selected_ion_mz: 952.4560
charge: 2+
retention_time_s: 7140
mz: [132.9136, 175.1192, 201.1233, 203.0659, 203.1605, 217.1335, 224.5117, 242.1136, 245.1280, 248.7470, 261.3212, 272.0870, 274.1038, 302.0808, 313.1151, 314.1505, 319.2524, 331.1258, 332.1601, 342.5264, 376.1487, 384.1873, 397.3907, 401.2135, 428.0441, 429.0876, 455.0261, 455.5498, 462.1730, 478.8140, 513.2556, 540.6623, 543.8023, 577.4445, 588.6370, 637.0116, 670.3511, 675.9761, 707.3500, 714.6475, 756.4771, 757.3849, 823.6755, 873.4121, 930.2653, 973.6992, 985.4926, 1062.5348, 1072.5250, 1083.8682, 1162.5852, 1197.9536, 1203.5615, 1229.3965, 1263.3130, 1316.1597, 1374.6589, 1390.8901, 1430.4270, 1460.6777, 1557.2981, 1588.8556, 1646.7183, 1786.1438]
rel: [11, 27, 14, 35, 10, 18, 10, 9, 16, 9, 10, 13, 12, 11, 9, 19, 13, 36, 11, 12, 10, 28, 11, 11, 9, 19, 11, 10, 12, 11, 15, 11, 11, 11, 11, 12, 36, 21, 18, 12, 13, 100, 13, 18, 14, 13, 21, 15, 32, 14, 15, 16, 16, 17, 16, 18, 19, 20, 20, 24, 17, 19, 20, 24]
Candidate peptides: {"SDAGLSGPFSLDSPATPER": "secure, 99%"}
Mods: none
Chemical formula: C81H126N22O31
Precursor error: +0.8 ppm
Explained intensity: 35%
Bond coverage: 9 of 18
Residues whose order the peaks leave open: S1-D2, L5-F9, L11-D12, P14-T16, P17-E18
Ions assigned: 175.12 y1, 203.07 b2, 242.11 internal SGP, 274.10 b3, 313.12 b4-H2O, 314.15 internal PFS-H2O, 331.13 b4, 332.16 internal PFS, 384.19 y3-NH3, 401.21 y3, 670.35 y6, 757.38 y7, 985.49 y9, 1072.53 y10

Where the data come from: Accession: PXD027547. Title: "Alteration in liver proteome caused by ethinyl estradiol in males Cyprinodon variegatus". The sample material stems from Cyprinodon variegatus. Sample details: run type: fraction series; material: liver; sex: male; TMT mix: 5 ethinyl estradiol 100 ng/L pools and 5 solvent control (DMSO) pools; time: 7 days exposure. Proteolytic enzyme: trypsin. The instrument used was LTQ Orbitrap Elite.